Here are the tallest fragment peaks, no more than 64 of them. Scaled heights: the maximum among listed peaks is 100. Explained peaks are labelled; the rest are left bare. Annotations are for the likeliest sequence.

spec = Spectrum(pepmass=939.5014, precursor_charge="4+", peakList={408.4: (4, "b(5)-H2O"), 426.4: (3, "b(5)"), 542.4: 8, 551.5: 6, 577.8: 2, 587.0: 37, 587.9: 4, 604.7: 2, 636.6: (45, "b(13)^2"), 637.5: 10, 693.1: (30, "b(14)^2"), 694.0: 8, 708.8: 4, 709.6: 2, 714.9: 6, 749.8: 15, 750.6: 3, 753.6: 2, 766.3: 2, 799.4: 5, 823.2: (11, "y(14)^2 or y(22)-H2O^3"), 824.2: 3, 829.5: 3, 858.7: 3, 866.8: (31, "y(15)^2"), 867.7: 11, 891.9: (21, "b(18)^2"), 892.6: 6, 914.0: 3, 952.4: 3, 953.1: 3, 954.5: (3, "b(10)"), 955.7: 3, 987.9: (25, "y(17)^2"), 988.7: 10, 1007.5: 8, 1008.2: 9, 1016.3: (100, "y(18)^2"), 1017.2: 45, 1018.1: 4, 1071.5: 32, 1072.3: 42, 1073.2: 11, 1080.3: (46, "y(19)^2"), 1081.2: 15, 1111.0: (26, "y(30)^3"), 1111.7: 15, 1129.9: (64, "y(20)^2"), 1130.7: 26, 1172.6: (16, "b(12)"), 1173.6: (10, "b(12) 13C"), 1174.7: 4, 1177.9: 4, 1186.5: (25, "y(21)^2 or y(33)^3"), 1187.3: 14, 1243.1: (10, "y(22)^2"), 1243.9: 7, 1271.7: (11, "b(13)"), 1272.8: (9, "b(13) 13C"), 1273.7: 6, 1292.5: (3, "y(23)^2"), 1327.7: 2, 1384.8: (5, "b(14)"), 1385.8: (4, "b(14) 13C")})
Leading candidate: TPGGLPQTDSFAVLLVQGLESNDEDILNKVLSTRK
Estimated probability: 90%
Formula: C164H272N44O56
Monoisotopic mass: 3753.9789 Da
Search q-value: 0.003
Neutral mass: 3753.976 Da

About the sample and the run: Origin (species): Gallus gallus. The study uses SILAC-based quantitative proteomics to characterise the protein composition of the mitotic chromosome scaffold in chicken cells. Heavy-labelled (Arg10/Lys8) and light samples are mixed and measured together, so each run holds several conditions. The proteins underwent trypsin digestion. Tandem mass spectra were obtained on LTQ Orbitrap Velos. Fragment masses are of low resolution, good to about 0.5 m/z.